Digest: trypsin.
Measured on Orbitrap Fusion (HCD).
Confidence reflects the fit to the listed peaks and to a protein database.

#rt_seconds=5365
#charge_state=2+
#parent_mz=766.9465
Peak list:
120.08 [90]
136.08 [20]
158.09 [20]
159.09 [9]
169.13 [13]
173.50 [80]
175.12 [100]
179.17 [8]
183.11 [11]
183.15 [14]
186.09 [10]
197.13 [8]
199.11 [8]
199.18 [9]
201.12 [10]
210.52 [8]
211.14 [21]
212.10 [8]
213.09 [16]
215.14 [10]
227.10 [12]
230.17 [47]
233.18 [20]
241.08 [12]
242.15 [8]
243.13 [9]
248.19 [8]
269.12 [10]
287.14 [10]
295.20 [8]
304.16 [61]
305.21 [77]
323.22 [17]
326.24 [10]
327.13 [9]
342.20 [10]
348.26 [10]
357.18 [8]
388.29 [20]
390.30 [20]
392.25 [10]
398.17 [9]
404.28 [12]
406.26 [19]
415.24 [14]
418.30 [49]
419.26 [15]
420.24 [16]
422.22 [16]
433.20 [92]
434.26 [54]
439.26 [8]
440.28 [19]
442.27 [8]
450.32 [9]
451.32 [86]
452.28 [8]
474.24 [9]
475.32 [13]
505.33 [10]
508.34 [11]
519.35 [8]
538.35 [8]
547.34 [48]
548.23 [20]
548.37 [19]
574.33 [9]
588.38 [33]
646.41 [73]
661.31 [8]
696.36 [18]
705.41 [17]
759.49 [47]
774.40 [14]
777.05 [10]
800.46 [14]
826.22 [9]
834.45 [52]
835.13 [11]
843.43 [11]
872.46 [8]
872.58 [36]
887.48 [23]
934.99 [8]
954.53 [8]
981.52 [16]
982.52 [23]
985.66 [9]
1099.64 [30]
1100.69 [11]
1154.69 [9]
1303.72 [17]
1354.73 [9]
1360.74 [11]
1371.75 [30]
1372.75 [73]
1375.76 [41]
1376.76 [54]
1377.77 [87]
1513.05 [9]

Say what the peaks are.
y1 175.12
y2 304.16
y3 433.20
y4 548.23
y5 661.31
y6 774.40
y7 887.48
y9 1099.64
b1 434.26
b2 547.34
b3 646.41
b4 759.49
b5 872.58
b6 985.66
b7 1100.69
y1-NH3 158.09
y2-NH3 287.14
a1 406.26
a2 519.35
int(LVL) 326.24
int(LLD) 342.20
intact tag 305.21

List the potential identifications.
[TMTpro]-ELVLLLDEER
Confidence: 0.99

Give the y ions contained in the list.
y1, y2, y3, y4, y5, y6, y7 and y9.

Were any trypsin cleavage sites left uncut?
Count: 0.

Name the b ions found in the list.
b1, b2, b3, b4, b5, b6 and b7.

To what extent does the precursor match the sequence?
Calculated m/z 766.9464 implies an error of +0.2 ppm.